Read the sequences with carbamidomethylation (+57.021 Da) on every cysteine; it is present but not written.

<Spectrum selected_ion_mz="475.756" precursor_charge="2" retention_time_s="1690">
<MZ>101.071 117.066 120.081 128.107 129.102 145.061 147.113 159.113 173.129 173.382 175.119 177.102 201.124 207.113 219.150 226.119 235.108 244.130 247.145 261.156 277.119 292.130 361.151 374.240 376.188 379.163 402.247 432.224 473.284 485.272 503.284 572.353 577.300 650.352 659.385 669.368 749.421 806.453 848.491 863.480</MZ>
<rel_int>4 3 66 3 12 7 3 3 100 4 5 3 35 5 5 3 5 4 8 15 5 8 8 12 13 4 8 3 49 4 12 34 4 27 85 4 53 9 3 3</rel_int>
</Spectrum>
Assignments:
y1+ +R 175.119
y3+ +NL 402.247
y4+ +A 473.284
y5+ +V 572.353
y6+ +S 659.385
y7+ +F 806.453
y8+ +G 863.480
b2+ +SG 145.061
b3+ +F 292.130
b4+ +S 379.163
b4-H2O+ 361.151
a2+ 117.066
int FS-CO 207.113
int FS 235.108
imm(F) 120.081
Best hit: SGFSVANLR (secure)
Modifications: none | Intensity explained: 47% | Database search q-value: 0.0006 | Organism: Ferrimicrobium acidiphilum | Measured neutral mass: 949.497 Da | Cleavage: one end was not made by the enzyme

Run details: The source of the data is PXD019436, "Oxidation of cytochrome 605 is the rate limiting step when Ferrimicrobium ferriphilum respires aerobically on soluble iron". The biological material was derived from Ferrimicrobium acidiphilum DSM 19497. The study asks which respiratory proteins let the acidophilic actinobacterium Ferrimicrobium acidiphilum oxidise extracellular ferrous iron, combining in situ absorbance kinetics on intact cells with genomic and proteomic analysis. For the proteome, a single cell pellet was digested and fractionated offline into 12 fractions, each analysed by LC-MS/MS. The sample: strain: DSM 19497; material: cells. Protein digestion was performed with trypsin. Instrument used: Orbitrap Fusion. Fragmentation used: HCD.